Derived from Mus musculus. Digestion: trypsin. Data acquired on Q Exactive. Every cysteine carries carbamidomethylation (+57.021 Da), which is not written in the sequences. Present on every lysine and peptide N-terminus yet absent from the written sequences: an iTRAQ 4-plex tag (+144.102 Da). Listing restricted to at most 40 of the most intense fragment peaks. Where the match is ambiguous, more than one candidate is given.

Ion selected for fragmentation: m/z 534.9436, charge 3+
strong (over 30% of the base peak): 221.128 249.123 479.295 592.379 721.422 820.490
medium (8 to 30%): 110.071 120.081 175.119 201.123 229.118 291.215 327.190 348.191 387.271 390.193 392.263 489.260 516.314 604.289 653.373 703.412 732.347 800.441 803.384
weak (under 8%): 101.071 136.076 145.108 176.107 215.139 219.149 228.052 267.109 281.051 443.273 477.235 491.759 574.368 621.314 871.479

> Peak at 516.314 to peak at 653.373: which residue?
The difference is 137.059, which corresponds to histidine (H), residue mass 137.059.

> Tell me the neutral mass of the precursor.
1601.809 Da, which is the difference m/z − 1.00728 multiplied by 3.

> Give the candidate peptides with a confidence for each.
MNVDQAFHELVR (prob. 0.99)

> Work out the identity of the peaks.
101.071 (immonium Q), 110.071 (immonium H), 120.081 (immonium F), 145.108 (tag ion), 175.119 (y1), 327.190 (y5++), 387.271 (y3), 390.193 (b2), 489.260 (b3), 491.759 (y8-NH3++), 516.314 (y4), 604.289 (b4), 653.373 (y5), 732.347 (b5), 800.441 (y6), 803.384 (b6), 871.479 (y7)

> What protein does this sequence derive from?
Ras-related protein R-Ras2 (Rras2, P62071), residues 162 to 173.

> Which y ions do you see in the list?
y1, y3, y4, y5, y6 and y7.

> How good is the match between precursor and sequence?
theoretical_mz=534.9441; error=-1.0 ppm.

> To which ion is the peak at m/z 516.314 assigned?
It is y4 at m/z 516.314: the last 4 residues (ELVR), charge 1+.